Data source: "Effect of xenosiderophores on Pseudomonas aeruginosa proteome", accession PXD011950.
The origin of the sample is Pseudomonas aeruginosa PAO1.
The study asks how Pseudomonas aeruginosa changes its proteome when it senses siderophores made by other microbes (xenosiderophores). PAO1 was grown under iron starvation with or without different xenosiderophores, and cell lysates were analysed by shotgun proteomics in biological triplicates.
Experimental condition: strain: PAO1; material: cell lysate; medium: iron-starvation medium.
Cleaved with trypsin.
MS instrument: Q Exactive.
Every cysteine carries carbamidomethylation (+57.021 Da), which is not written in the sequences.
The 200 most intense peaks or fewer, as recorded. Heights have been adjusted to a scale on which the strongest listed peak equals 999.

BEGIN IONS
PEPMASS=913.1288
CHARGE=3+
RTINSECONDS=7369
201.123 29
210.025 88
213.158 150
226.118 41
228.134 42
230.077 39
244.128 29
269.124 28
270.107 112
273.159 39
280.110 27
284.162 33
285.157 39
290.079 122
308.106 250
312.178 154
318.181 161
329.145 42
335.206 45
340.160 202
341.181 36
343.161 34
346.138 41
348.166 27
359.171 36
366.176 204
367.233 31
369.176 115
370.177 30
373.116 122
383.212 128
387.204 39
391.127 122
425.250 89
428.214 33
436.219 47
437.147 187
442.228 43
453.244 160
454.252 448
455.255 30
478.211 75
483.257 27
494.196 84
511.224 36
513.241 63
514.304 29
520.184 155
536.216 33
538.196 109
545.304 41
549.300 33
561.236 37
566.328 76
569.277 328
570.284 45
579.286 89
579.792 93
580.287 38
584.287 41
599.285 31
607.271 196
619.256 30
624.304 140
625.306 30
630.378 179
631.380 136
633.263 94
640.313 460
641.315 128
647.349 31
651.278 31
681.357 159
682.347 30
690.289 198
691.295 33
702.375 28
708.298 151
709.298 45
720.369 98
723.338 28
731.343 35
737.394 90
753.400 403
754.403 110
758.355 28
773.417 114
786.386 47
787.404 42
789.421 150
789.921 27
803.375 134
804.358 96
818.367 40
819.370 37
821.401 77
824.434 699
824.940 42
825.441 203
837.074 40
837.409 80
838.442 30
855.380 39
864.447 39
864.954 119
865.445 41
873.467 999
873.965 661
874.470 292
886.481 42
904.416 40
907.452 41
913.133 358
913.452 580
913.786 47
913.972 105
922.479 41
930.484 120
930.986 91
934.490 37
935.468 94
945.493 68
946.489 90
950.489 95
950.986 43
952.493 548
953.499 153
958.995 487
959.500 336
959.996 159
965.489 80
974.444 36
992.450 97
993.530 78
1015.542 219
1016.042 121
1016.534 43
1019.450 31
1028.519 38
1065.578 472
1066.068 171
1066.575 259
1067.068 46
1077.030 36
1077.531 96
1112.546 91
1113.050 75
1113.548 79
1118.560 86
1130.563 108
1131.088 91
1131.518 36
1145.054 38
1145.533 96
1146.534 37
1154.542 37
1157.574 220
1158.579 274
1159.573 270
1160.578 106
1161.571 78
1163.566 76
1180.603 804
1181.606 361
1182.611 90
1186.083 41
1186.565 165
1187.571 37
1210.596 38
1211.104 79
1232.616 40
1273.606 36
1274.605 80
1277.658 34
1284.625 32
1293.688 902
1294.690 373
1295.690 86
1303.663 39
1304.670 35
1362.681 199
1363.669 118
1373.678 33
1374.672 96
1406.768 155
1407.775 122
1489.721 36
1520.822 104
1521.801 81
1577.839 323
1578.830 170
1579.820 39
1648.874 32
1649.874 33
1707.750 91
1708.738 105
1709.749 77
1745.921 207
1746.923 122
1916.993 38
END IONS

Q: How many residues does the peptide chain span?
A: A total of 26 residues.

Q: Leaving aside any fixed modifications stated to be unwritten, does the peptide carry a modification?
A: No modifications to list.

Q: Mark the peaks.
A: y_17++ = 873.467, y_12 = 1293.688, y_11 = 1180.603, y_8 = 824.434, y_17++ isotope = 873.965, y_9 = 952.493, y_19++ = 958.995, y_10 = 1065.578, y_6 = 640.313, y_4 = 454.252, y_7 = 753.400, y_12 isotope = 1294.690, y_11 isotope = 1181.606, precursor+++ = 913.133, y_19++ isotope = 959.500, y_5 = 569.277, y_15 = 1577.839, y_17++ 2nd isotope = 874.470, y_10 isotope = 1066.575, FC internal = 308.106, y_20++ = 1015.542, y_17 = 1745.921, y_8 isotope = 825.441, GNPA internal = 340.160, b_6-H2O = 690.289, FCE internal = 437.147, y_15 isotope = 1578.830, b_3 = 318.181, PAGNI internal = 453.244, y_19++ 2nd isotope = 959.996, y_13 = 1406.768, y_2 = 312.178, y_9 isotope = 953.499, b_6 = 708.298, y_15++ = 789.421, b_7-H2O = 803.375, y_3 = 383.212, y_6 isotope = 641.315, CET-H2O internal = 373.116, y_17 isotope = 1746.923, CET internal = 391.127, CE internal = 290.079, y_13 isotope = 1407.775, y_20++ isotope = 1016.042, y_18++ = 930.484, y_17-NH3++ = 864.954, y_7 isotope = 754.403, FCET internal = 538.196, y_14 = 1520.822, b_9 = 992.450, y_19-NH3++ = 950.489, y_9-NH3 = 935.468, y_18++ isotope = 930.986, y_11 2nd isotope = 1182.611, y_12 2nd isotope = 1295.690, y_23++ isotope = 1211.104, PAGNII internal = 566.328, y_11-NH3 = 1163.566, b_4 = 478.211, y_5 isotope = 570.284, b_6 isotope = 709.298, y_19-NH3++ isotope = 950.986, ADAA internal = 329.145, NI internal = 228.134, precursor-NH3+++ = 907.452, PAG internal = 226.118, IGN internal = 285.157, y_19 = 1916.993, y_23++ = 1210.596, y_9-H2O = 934.490, b_25-NH3++ = 1273.606, b_9-H2O = 974.444, VFCE internal = 536.216, b_6-H2O isotope = 691.295, y_16 isotope = 1649.874, DLQA internal = 428.214, y_16 = 1648.874, y_12++ = 647.349, y_4 isotope = 455.255, GNP internal = 269.124, FC-CO internal = 280.110, y_15++ isotope = 789.921

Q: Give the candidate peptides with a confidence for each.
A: AVFCETIGNPAGNIIDLQALADAAHR - near certain, 99%
Likely also present: VINDVSEMDKVQPGDVLVSDMTDPDWEPVMKR, charge 4, m/z 911.93; its peaks: b_2 = 213.158, b_4 = 442.228, y_5 = 630.378, y_7 = 945.493, y_9 = 1157.574